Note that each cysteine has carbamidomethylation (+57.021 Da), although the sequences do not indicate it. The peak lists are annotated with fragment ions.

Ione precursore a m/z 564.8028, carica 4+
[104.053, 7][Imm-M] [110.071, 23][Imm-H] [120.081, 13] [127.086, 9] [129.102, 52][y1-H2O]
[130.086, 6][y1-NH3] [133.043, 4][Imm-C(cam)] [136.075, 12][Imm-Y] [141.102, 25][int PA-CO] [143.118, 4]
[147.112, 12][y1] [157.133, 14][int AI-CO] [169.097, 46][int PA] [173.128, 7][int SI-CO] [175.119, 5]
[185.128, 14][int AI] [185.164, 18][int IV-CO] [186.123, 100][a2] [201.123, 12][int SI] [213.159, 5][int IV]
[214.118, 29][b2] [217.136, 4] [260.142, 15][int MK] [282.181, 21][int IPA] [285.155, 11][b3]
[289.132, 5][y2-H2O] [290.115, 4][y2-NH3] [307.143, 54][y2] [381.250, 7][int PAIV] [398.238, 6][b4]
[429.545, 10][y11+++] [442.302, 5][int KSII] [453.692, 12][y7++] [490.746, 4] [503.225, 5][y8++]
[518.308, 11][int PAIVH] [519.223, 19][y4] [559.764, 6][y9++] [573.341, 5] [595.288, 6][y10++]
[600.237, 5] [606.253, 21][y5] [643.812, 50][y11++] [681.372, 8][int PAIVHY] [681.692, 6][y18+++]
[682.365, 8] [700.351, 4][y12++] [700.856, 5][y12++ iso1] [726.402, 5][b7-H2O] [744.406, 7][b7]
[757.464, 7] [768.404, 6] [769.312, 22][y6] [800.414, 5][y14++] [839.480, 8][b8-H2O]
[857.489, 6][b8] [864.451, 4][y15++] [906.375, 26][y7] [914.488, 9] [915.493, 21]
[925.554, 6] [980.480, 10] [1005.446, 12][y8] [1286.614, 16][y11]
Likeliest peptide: NVAIMKSIIPAIVHYSPDCK
Confidence: 99%
PTMs: only the fixed ones | Error: +0.6 ppm | Explained intensity: 87% | Bond coverage: 17 of 19 | From protein: L-lactate dehydrogenase C chain (LDHC, P07864) | Organism: Homo sapiens | Neutral mass: 2255.182 Da | Residues the ladder does not order: N1-V2, P17-D18

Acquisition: The biological source of the sample is Homo sapiens. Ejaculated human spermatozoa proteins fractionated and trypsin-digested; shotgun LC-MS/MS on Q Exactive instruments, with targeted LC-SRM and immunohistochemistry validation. Experimental condition: material: ejaculated spermatozoa. Proteolysis: trypsin. Which fragmentation method? HCD.